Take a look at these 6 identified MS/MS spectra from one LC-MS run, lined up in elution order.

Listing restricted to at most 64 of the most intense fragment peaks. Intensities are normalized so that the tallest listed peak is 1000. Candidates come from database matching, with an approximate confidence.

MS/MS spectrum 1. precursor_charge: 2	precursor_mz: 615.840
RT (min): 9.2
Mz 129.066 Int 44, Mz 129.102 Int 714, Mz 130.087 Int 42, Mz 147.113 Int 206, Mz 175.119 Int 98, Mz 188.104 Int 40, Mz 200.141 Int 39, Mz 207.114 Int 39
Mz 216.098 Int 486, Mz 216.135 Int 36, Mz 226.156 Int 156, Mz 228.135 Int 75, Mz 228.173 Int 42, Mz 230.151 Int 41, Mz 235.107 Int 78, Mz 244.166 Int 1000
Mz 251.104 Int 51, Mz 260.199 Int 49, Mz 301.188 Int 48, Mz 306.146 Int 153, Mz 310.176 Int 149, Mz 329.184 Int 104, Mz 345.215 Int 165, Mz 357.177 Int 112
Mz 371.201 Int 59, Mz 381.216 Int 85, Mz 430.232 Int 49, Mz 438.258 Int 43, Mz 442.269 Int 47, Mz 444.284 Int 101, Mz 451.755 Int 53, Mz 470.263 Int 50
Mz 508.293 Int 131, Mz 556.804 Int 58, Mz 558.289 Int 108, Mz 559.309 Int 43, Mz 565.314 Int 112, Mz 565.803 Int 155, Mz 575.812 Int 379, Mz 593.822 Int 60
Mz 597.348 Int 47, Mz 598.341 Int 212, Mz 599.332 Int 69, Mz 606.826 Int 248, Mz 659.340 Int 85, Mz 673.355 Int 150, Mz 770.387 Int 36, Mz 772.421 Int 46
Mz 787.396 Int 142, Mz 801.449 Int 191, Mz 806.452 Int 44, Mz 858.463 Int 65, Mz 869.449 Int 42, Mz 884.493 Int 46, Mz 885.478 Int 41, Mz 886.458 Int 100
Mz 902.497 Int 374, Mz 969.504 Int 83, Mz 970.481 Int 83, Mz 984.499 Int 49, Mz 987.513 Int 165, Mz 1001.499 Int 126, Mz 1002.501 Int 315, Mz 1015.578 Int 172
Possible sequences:
- TNLTKNDVTPK, probability 0.99
Explained intensity: 65%
Bonds covered: 10 of 10
Protein match: tRNA-splicing ligase RtcB (rtcB, Q6LXF9)
Measured neutral mass: 1229.665 Da
Residues the ladder does not order: none
Fragment annotation: {"244.17": "y2", "129.10": "y1-H2O", "216.10": "b2", "902.50": "y8", "606.83": "parent-H2O²⁺", "147.11": "y1", "801.45": "y7", "1015.58": "y9", "345.22": "y3", "987.51": "b9", "226.16": "y2-H2O", "673.36": "y6", "787.40": "b7", "508.29": "y9²⁺", "565.31": "y10²⁺", "329.18": "b3", "444.28": "y4", "886.46": "b8", "969.50": "b9-H2O", "970.48": "b9-NH3", "228.14": "int NL", "556.80": "y10-NH3²⁺", "451.76": "y8²⁺", "430.23": "b4", "301.19": "a3", "884.49": "y8-H2O", "559.31": "y5", "130.09": "y1-NH3", "869.45": "b8-NH3", "885.48": "y8-NH3", "230.15": "int TK", "188.10": "a2", "200.14": "int NL-CO"}

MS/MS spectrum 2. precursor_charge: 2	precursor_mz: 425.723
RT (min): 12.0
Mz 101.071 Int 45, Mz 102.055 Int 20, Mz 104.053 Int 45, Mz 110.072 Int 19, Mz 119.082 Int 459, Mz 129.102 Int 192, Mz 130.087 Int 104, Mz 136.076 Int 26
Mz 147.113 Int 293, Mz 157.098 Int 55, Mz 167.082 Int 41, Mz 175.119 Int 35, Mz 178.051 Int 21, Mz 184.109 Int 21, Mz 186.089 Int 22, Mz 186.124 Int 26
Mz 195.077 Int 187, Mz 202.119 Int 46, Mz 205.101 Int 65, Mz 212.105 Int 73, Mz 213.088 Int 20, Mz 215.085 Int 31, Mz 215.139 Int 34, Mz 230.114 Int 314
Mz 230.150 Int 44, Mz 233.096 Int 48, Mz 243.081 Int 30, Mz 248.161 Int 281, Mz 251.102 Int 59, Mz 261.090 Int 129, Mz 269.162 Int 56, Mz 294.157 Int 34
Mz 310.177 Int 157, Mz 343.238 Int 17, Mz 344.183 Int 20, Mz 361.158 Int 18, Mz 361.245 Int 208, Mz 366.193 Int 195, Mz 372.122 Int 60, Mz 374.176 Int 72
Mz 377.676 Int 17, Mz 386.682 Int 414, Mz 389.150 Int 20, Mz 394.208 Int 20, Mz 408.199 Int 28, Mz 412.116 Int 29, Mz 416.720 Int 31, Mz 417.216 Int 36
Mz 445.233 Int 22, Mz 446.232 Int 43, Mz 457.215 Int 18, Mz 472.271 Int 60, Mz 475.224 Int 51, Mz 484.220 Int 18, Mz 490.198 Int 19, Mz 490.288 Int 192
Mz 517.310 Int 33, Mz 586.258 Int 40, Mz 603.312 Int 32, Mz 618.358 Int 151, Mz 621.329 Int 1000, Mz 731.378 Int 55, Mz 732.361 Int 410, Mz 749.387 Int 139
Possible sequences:
- TQMELTK, probability 0.99
Explained intensity: 65%
Bonds covered: 6 of 6
Protein match: Conserved archaeal protein (MMP0141, Q6M0X7)
Measured neutral mass: 849.431 Da
Residues the ladder does not order: none
Fragment annotation: {"621.33": "y5", "732.36": "y6-NH3", "230.11": "b2", "147.11": "y1", "248.16": "y2", "361.25": "y3", "366.19": "y6-H2O²⁺", "490.29": "y4", "129.10": "y1-H2O", "749.39": "y6", "261.09": "int ME", "130.09": "y1-NH3", "212.11": "b2-H2O", "374.18": "int MEL", "731.38": "y6-H2O", "475.22": "int MELT", "233.10": "int ME-CO", "202.12": "a2", "101.07": "immonium Q", "104.05": "immonium M", "230.15": "y2-H2O", "586.26": "b5-NH3", "215.14": "int LT", "603.31": "y5-H2O", "416.72": "parent-H2O²⁺", "243.08": "int ME-H2O", "102.06": "immonium E", "389.15": "int QME", "213.09": "b2-NH3", "344.18": "int ELT", "490.20": "b4", "361.16": "b3", "343.24": "y3-H2O"}

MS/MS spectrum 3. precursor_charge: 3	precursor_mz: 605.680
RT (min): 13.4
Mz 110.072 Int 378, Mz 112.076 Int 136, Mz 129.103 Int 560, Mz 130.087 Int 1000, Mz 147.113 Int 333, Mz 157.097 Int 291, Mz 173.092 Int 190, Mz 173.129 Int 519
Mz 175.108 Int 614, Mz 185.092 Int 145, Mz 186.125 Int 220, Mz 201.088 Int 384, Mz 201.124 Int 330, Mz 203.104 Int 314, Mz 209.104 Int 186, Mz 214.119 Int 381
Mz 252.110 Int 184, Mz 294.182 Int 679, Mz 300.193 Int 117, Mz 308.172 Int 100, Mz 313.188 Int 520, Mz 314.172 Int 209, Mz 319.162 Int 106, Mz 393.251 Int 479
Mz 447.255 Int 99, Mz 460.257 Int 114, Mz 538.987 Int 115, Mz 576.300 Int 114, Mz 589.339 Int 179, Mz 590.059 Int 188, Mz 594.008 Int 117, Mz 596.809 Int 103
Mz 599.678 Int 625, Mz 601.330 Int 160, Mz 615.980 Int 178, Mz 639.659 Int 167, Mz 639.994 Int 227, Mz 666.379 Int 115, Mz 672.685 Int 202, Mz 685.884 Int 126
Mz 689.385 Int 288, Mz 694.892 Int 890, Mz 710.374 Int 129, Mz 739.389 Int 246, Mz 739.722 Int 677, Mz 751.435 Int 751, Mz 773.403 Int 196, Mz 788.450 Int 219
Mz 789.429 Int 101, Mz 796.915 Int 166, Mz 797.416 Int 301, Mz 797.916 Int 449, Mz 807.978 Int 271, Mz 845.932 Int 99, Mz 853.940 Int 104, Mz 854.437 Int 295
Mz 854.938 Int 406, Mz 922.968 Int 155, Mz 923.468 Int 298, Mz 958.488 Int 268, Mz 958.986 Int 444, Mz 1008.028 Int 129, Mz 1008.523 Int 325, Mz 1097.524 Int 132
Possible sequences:
- EAIIGKETGKVLEKGDK, probability 0.99
Explained intensity: 34%
Bonds covered: 10 of 16
Protein match: DNA-directed RNA polymerase subunit Rpo7 (rpo7, Q6M032)
Measured neutral mass: 1814.018 Da
Residues the ladder does not order: E1-A2, K6-K10, G15-D16
Fragment annotation: {"130.09": "y1-NH3", "694.89": "y13²⁺", "751.44": "y14²⁺", "599.68": "parent-H2O³⁺", "129.10": "y1-H2O", "201.09": "b2", "147.11": "y1", "689.39": "y6", "807.98": "y15²⁺", "788.45": "y7", "314.17": "b3", "173.09": "a2", "685.88": "y13-H2O²⁺", "666.38": "y12²⁺", "538.99": "y15³⁺", "576.30": "y5", "319.16": "y3", "447.26": "y4"}

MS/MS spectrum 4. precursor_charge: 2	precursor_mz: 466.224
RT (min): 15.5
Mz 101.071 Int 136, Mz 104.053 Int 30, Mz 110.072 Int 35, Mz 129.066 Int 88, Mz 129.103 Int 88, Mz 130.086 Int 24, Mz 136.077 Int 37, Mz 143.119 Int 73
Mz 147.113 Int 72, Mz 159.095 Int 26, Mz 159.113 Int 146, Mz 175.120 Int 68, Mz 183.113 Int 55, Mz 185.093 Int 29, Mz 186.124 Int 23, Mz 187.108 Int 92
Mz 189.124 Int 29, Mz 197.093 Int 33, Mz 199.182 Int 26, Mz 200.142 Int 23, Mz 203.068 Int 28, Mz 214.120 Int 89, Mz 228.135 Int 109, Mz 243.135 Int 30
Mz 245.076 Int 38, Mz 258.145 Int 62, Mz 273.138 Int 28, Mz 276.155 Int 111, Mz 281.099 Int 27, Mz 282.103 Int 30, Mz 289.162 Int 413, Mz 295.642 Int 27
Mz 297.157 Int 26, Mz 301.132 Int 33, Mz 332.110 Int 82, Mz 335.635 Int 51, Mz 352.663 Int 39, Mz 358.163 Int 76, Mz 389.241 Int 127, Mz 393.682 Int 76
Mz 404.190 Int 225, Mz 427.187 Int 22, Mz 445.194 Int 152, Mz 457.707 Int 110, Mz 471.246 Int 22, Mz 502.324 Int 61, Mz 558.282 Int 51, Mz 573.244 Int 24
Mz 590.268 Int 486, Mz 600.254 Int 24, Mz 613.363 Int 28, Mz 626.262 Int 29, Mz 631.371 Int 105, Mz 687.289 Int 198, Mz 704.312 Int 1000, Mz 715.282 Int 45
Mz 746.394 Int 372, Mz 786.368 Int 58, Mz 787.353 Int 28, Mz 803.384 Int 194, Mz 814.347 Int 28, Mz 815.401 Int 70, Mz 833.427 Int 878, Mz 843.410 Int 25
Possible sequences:
- GAVNWDNR, probability 0.99
Explained intensity: 50%
Bonds covered: 6 of 7
Protein match: Alanine--tRNA ligase (alaS, P61710)
Measured neutral mass: 930.433 Da
Residues the ladder does not order: G1-A2
Fragment annotation: {"704.31": "y5", "590.27": "y4", "289.16": "y2", "404.19": "y3", "687.29": "y5-NH3", "803.38": "y6", "101.07": "a2", "457.71": "parent-NH3²⁺", "228.14": "b3", "214.12": "int VN", "129.07": "b2", "393.68": "y6-NH3²⁺", "175.12": "y1", "352.66": "y5²⁺", "301.13": "int NW", "626.26": "b6-NH3", "273.14": "int NW-CO", "295.64": "y4²⁺", "159.10": "immonium W", "573.24": "y4-NH3", "200.14": "a3", "186.12": "int VN-CO"}
Another precursor seems to contribute: VSDELIEK (2+), giving y1 147.11, b2 187.11, y2 276.16, y3 389.24, y4 502.32, y5 631.37, y6 746.39, y7 833.43

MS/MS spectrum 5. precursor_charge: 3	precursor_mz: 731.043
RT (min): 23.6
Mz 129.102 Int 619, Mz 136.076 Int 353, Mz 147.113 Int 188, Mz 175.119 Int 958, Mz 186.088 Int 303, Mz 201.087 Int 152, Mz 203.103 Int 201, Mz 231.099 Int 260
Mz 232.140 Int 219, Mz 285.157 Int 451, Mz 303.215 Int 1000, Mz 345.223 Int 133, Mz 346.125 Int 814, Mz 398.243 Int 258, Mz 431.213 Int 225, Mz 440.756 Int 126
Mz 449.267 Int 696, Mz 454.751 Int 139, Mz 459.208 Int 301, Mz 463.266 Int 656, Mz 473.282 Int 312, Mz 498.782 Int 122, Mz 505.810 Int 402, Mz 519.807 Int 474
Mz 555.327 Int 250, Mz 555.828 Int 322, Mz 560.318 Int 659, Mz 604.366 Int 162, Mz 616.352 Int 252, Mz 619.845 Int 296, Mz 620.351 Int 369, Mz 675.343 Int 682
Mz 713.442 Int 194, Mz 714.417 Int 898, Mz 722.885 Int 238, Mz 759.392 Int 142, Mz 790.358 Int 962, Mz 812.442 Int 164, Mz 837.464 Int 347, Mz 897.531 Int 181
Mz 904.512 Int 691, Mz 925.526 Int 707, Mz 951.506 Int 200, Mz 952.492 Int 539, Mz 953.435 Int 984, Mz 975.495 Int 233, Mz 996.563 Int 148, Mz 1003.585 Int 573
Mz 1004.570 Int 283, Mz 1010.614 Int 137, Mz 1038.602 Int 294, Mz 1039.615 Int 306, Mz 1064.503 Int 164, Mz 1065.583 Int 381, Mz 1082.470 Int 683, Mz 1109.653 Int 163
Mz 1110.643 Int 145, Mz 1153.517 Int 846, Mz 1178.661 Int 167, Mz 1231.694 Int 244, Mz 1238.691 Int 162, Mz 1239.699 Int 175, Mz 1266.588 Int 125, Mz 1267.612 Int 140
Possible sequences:
- NKLRENGLIAEYDDSGAIGR, probability 0.99
Explained intensity: 51%
Bonds covered: 12 of 19
Protein match: Glycine--tRNA ligase (glyS, Q6M0Q7)
Measured neutral mass: 2190.107 Da
Residues the ladder does not order: N1-G7, G16-A17
Fragment annotation: {"953.44": "y9", "790.36": "y8", "175.12": "y1", "1153.52": "y11", "925.53": "b8", "1082.47": "y10", "675.34": "y7", "560.32": "y6", "463.27": "b8²⁺", "519.81": "b9²⁺", "285.16": "int NGL", "620.35": "b11²⁺+i", "136.08": "immonium Y", "555.83": "b10²⁺+i", "473.28": "y5", "619.85": "b11²⁺", "1038.60": "b9", "398.24": "int NGLI", "555.33": "b10²⁺", "232.14": "y2", "897.53": "a8", "1239.70": "b11+i", "812.44": "b7", "1109.65": "b10", "1238.69": "b11", "201.09": "int AE", "454.75": "b8-NH3²⁺", "1010.61": "a9", "345.22": "y3", "1266.59": "y12"}
Another precursor seems to contribute: TEDIVNSVSKLEK (2+), giving y1 147.11, b2 231.10, b3 346.13, b4 459.21, y5 604.37, y8 904.51, y9 1003.59, y11 1231.69

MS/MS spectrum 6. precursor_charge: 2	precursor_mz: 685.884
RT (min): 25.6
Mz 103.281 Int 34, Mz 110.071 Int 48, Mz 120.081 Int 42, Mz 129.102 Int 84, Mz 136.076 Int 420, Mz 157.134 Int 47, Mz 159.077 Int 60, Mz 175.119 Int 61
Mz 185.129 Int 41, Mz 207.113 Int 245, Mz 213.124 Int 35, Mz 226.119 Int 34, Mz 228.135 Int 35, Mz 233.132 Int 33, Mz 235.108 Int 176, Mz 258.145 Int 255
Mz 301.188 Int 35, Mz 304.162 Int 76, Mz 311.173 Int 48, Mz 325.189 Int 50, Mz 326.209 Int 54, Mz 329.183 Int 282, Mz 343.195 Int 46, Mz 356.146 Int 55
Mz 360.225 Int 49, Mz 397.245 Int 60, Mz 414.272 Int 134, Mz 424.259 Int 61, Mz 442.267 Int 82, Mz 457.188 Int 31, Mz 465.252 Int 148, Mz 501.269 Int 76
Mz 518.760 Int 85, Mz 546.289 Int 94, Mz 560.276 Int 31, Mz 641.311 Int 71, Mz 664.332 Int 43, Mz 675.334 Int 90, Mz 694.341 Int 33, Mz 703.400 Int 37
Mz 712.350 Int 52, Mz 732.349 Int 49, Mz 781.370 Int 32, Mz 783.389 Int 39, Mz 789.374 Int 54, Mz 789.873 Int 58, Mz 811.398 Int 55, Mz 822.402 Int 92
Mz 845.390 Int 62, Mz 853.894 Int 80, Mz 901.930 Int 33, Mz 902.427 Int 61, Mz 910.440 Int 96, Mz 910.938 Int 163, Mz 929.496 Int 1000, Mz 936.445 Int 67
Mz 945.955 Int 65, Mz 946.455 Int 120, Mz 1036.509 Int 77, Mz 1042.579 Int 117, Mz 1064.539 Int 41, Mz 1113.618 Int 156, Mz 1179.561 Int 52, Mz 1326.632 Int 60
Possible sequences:
- TGVALPEETIAAAK, probability 0.90
Explained intensity: 45%
Bonds covered: 6 of 13
Protein match: 3-isopropylmalate dehydrogenase (leuB, Q6LZT4)
Measured neutral mass: 1369.753 Da
Residues the ladder does not order: T1-G2, P6-E7, E8-I10, A11-K14
Fragment annotation: {"929.50": "y9", "329.18": "b4", "258.15": "b3", "1113.62": "y11", "465.25": "y9²⁺", "414.27": "a5", "1042.58": "y10", "129.10": "y1-H2O", "442.27": "b5", "641.31": "int PEETIA", "424.26": "b5-H2O", "159.08": "b2", "356.15": "int PEE", "360.23": "y4", "311.17": "b4-H2O", "343.20": "y4-NH3", "703.40": "y7", "301.19": "a4", "228.14": "int GVA"}
Another precursor seems to contribute: YAIENHFDKNFELEER (3+), giving y1 175.12, b2 235.11, y2 304.16, y4 546.29, y5 675.33, y6 822.40, y7 936.45, y8 1064.54, y9 1179.56, y10 1326.63

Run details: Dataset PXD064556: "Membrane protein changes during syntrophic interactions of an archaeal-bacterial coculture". The study's record names Nitratidesulfovibrio vulgaris str. Hildenborough and Methanococcus maripaludis S2. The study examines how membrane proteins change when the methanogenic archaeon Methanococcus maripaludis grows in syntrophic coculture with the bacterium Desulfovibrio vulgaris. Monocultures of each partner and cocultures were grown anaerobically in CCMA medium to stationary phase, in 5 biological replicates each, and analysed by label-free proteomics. Conditions of this sample: treatment: monoculture; material: whole cells; medium: CCMA medium, anaerobic, 37 °C; time: stationary phase. For digestion, trypsin was used. Acquired on Orbitrap Exploris 480 with HCD.